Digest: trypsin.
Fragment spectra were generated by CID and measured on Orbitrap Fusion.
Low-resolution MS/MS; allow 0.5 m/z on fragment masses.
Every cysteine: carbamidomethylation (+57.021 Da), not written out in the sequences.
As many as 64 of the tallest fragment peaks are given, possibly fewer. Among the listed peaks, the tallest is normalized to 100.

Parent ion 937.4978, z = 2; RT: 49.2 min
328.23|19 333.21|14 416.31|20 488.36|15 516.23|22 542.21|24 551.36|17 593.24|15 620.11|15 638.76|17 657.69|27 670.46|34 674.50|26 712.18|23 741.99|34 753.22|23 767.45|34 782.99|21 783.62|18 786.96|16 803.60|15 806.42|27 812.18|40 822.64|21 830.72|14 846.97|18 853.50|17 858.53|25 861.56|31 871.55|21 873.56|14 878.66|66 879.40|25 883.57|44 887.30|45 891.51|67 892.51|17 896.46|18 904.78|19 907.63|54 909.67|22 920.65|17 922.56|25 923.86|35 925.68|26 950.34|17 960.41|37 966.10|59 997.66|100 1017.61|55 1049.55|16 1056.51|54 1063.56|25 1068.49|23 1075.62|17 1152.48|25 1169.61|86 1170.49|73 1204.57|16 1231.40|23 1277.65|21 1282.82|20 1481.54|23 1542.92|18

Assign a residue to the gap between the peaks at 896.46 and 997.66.
gap=101.20; residue=threonine (T); residue mass=101.05

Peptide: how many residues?
The peptide is 17 residues long.

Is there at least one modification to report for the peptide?
No, none to report.

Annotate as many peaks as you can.
333.21 → y3 +GEK
670.46 → y6 +EAH
783.62 → y7 +I
896.46 → y8 +L
997.66 → y9 +T
1068.49 → y10 +A
1169.61 → y11 +T
1282.82 → y12 +L
806.42 → b7
1204.57 → b11
488.36 → b4-17
1170.49 → y11 isotope

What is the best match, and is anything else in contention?
VYNQSLTATLIEAHGEK
Confidence in the match: 99%
Alternative assignments: none

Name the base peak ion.
Assignment for m/z 997.66: y9, i.e. the last 9 residues (TLIEAHGEK), charge 1+.

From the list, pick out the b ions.
b7 and b11.

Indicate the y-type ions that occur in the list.
y3, y6, y7, y8, y9, y10, y11 and y12.